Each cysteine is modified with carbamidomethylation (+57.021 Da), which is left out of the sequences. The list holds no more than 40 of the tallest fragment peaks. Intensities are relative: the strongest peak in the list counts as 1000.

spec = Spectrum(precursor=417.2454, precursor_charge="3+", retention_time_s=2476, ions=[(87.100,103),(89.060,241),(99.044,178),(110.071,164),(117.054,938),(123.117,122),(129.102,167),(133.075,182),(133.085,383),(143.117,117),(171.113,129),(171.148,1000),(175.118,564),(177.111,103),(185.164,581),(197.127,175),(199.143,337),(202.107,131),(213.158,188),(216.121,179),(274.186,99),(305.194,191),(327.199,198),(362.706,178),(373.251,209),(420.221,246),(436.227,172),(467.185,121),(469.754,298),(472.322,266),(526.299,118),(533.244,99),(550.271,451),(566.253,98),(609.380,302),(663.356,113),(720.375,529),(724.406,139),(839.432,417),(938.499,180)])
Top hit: VVIVDDHVVVR
Confidence: firm, 99%
Chemical formula: C56H96N16O16
Precursor mass error: -3.7 ppm
Explained intensity: 54%
Bonds covered: 9 of 10
Taxon: Nitrospira moscoviensis
Precursor neutral mass: 1248.714 Da
What each peak is: 110.071 = imm H, 171.148 = a2, 175.118 = y1, 185.164 = internal VI-CO, 199.143 = b2, 213.158 = internal VI, 274.186 = y2, 305.194 = y5^2, 362.706 = y6^2, 373.251 = y3, 420.221 = y7^2, 467.185 = internal VDDH, 469.754 = y8^2, 472.322 = y4, 526.299 = y9^2, 609.380 = y5, 724.406 = y6, 839.432 = y7, 938.499 = y8

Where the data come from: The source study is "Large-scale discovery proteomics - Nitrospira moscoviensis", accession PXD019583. The biological material was derived from Nitrospira moscoviensis. Recorded for this sample: run type: fraction series; strain: M-1; genome: NZ_CP011801.1; material: cells; medium: NOB mineral salts medium with nitrite; setting: membrane bioreactor, steady state; extract: soluble protein fraction, high pH reversed-phase fractionated; fraction: high pH fraction 8. The protein sample was treated with trypsin for digestion. Data were collected on Q Exactive.